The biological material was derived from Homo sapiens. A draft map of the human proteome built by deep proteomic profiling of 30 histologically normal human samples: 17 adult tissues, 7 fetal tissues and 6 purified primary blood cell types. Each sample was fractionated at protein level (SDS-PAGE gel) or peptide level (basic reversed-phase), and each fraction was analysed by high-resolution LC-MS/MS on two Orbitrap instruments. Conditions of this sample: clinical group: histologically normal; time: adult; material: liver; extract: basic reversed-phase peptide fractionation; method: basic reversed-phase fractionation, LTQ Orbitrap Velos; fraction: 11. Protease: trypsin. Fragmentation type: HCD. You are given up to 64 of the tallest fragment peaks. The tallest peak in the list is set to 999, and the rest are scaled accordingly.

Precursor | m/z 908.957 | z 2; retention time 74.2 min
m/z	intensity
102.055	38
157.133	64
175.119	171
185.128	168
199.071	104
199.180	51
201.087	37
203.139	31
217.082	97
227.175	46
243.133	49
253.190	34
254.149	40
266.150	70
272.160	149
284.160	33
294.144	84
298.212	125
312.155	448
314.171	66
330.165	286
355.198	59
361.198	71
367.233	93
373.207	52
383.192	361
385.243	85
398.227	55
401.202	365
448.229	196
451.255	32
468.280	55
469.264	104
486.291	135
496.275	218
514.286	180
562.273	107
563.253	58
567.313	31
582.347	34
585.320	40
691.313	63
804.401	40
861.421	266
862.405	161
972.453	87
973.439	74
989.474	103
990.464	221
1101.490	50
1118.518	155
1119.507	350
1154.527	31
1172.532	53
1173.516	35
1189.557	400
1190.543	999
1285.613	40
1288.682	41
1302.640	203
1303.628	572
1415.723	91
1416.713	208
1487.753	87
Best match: ESLALIAEQ(deam)GLENSWR
Confidence in the match: firm, 99%
Mods: deamidation on Q9
Matched intensity: 77%
Protein: Alanine--glyoxylate aminotransferase (AGXT, P21549)
Residues whose order the peaks leave open: E1-S2
Peak identities: 1190.543: y10+; 1303.628: y11+; 312.155: b3-H2O+; 401.202: b4+; 383.192: b4-H2O+; 1119.507: y9+; 330.165: b3+; 861.421: y7+; 990.464: y8+; 496.275: b5-H2O+; 1416.713: y12+; 448.229: y3+; 514.286: b5+; 175.119: y1+; 185.128: int(LA); 272.160: int(SLA); 486.291: a5+; 298.212: int(LAL); 562.273: y4+; 199.071: b2-H2O+; 217.082: b2+; 972.453: y8-H2O+; 1487.753: y13+; 385.243: int(SLAL); 973.439: y8-NH3+; 361.198: y2+; 314.171: int(IAE); 157.133: int(LA-CO); 691.313: y5+; 1172.532: y10-H2O+; 373.207: a4+; 199.180: int(LI-CO); 1101.490: y9-H2O+; 243.133: int(LE); 227.175: int(LI); 1285.613: y11-H2O+; 804.401: y6+; 254.149: int(SLA-H2O); 102.055: a1+; 201.087: int(AE); 1173.516: y10-NH3+